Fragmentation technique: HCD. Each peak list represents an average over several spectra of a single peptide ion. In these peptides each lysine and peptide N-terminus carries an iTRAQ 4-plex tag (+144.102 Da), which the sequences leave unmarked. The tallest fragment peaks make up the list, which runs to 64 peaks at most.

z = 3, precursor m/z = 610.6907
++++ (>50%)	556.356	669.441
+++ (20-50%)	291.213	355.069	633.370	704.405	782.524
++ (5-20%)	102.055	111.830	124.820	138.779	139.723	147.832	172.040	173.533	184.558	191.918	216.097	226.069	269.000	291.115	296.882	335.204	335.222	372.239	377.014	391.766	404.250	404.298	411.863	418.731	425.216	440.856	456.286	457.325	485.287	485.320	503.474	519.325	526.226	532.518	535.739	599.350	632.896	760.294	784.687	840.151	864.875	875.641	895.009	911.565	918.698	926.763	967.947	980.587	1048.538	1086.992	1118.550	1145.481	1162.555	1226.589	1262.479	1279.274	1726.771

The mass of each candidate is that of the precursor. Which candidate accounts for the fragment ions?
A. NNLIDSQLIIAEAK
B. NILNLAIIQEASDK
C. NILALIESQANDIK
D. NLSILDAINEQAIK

It is C, NILALIESQANDIK.

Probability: 0.99
Interpreted peaks:
mz,ion
102.055,imm(E)
216.097,int(SQ)
291.213,y1
372.239,b2
404.298,y2
457.325,a3
485.320,b3
519.325,y3
556.356,b4
633.370,y4
669.441,b5
704.405,y5
782.524,b6
911.565,b7
980.587,b8-H2O
1048.538,y8